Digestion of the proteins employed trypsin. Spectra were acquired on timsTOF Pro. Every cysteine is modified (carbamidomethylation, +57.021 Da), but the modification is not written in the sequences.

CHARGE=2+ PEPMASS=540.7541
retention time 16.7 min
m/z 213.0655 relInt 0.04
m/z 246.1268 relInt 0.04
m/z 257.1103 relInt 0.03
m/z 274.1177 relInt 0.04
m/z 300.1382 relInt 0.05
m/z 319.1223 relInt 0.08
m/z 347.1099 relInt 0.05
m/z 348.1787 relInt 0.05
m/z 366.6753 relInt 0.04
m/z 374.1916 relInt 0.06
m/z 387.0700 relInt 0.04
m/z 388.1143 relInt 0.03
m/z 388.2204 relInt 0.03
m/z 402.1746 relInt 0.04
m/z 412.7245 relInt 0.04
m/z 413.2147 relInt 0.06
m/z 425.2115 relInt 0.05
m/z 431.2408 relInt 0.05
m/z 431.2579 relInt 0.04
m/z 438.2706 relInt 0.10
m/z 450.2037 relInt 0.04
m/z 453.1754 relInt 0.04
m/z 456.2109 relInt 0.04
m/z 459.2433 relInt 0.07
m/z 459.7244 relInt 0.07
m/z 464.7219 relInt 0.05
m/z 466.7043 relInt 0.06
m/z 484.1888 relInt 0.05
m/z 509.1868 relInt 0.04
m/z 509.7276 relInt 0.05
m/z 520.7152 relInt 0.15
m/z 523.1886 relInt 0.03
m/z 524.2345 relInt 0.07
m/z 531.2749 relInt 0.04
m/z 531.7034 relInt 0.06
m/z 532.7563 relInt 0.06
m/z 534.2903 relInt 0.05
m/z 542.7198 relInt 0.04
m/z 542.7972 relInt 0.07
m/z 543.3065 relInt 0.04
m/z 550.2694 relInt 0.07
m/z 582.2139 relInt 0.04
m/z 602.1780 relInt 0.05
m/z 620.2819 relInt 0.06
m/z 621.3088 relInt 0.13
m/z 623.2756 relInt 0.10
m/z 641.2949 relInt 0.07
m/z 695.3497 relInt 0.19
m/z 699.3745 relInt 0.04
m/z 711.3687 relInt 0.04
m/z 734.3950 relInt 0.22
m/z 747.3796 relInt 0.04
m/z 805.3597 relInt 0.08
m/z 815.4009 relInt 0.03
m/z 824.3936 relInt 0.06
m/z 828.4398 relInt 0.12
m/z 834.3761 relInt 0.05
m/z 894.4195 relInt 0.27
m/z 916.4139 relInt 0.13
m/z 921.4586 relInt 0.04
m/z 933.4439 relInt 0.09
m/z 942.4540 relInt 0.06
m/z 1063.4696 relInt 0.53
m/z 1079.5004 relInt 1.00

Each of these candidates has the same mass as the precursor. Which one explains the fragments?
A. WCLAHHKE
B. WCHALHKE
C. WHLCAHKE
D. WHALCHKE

Best fit: A
Matching b and y ions: 7 for A, 5 for B, 4 for C and 4 for D.

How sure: near certain
Labelled peaks: y3 = 413.2147 | y4 = 550.2694 | y5 = 621.3088 | y6 = 734.3950 | y7 = 894.4195 | b6 = 805.3597 | b7 = 933.4439 | b7-NH3 = 916.4139 | a2 = 319.1223 | int(LAHH) = 459.2433